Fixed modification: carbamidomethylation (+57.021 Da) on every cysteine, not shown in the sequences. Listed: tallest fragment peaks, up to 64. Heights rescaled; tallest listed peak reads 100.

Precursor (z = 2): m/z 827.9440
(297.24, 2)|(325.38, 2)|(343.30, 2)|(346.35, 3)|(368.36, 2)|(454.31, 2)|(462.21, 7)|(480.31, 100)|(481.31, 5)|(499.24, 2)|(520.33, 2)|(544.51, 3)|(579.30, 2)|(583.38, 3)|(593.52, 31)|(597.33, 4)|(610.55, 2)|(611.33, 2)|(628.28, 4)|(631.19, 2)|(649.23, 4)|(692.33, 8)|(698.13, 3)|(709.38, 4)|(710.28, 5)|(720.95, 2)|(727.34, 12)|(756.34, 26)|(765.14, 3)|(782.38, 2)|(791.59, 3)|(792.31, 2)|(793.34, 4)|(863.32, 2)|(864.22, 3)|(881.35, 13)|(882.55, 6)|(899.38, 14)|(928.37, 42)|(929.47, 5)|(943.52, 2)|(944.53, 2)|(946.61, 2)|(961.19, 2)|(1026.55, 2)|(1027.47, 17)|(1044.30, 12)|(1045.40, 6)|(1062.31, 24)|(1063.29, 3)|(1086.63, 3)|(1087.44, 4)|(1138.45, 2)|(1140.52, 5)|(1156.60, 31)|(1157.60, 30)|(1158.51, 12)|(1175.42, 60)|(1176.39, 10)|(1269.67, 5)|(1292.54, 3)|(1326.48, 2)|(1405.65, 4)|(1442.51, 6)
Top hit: LTNGIEVTAYIPGIGH
Probability correct: 99%
Modified residues: none
Molecular formula: C75H119N19O23
Calculated monoisotopic mass: 1653.8726 Da
Precursor mass error: +0.5 ppm
Bonds covered: 8 of 15
Protein match: Small ribosomal subunit protein uS12 (rpsL, P21472)
Species: Bacillus subtilis
Specificity: one end was not made by the enzyme
Marked peaks:
(297.24, 2) = ?|(325.38, 2) = ?|(343.30, 2) = ?|(346.35, 3) = ?|(368.36, 2) = ?|(454.31, 2) = ?|(462.21, 7) = y5-H2O|(480.31, 100) = y5|(481.31, 5) = ?|(499.24, 2) = b5|(520.33, 2) = ?|(544.51, 3) = ?|(579.30, 2) = ?|(583.38, 3) = ?|(593.52, 31) = y6|(597.33, 4) = ?|(610.55, 2) = ?|(611.33, 2) = b6-NH3|(628.28, 4) = b6|(631.19, 2) = ?|(649.23, 4) = ?|(692.33, 8) = ?|(698.13, 3) = ?|(709.38, 4) = b7-H2O|(710.28, 5) = b7-NH3|(720.95, 2) = y14^2|(727.34, 12) = b7|(756.34, 26) = y7|(765.14, 3) = ?|(782.38, 2) = ?|(791.59, 3) = ?|(792.31, 2) = ?|(793.34, 4) = ?|(863.32, 2) = ?|(864.22, 3) = ?|(881.35, 13) = b9-H2O|(882.55, 6) = b9-H2O iso1|(899.38, 14) = b9|(928.37, 42) = y9|(929.47, 5) = y9 iso1|(943.52, 2) = ?|(944.53, 2) = ?|(946.61, 2) = ?|(961.19, 2) = ?|(1026.55, 2) = ?|(1027.47, 17) = y10|(1044.30, 12) = b10-H2O|(1045.40, 6) = ?|(1062.31, 24) = b10|(1063.29, 3) = b10 iso1|(1086.63, 3) = ?|(1087.44, 4) = ?|(1138.45, 2) = y11-H2O|(1140.52, 5) = ?|(1156.60, 31) = y11|(1157.60, 30) = ?|(1158.51, 12) = ?|(1175.42, 60) = b11|(1176.39, 10) = b11 iso1|(1269.67, 5) = y12|(1292.54, 3) = ?|(1326.48, 2) = ?|(1405.65, 4) = ?|(1442.51, 6) = ?

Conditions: Biological source: Bacillus subtilis subsp. subtilis str. 168. The sample: strain: 168; material: cells; medium: LB; extract: anti-FLAG affinity pull-down, in-gel tryptic digest. Protease for the digest: trypsin. For these measurements the instrument was Q Exactive Plus. Fragment masses are of low resolution, good to about 0.5 m/z.